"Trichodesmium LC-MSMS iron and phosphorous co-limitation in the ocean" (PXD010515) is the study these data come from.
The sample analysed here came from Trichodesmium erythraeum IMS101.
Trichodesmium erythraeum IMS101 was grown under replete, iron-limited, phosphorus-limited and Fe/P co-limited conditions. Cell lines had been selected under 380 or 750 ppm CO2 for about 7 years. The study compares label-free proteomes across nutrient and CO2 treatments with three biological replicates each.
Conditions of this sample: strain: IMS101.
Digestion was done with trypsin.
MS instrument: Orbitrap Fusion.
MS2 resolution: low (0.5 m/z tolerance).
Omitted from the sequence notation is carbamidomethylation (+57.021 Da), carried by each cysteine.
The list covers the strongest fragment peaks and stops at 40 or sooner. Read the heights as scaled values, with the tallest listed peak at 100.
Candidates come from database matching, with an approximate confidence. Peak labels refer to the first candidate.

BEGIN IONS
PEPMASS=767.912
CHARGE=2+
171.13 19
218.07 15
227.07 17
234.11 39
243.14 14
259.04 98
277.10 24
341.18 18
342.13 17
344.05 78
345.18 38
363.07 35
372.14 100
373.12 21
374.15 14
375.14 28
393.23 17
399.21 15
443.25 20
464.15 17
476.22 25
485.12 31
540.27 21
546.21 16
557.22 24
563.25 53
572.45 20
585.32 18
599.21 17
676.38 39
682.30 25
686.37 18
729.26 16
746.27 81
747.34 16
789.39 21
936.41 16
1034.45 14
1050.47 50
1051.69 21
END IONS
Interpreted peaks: 234.11 (y_2); 259.04 (b_2); 344.05 (a_3); 363.07 (y_3); 372.14 (b_3); 373.12 (b_3 M+1); 476.22 (y_4); 485.12 (b_4); 546.21 (y_5-NH3); 563.25 (y_5); 599.21 (b_5); 676.38 (y_6); 729.26 (b_6-NH3); 746.27 (b_6); 747.34 (b_6 M+1); 789.39 (y_7); 936.41 (y_8); 1050.47 (y_9)
First choice: [Gln->pyro-Glu]-QM[Oxidation]LINFLISLESK [99%]
Monoisotopic mass: 1533.8113 Da | Explained intensity: 63% | Cleavages seen: 10 of 12 | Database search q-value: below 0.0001 | Taxon: Trichodesmium erythraeum | Measured neutral mass: 1533.809 Da | Residues the ladder does not order: Q1-M2, S12-K13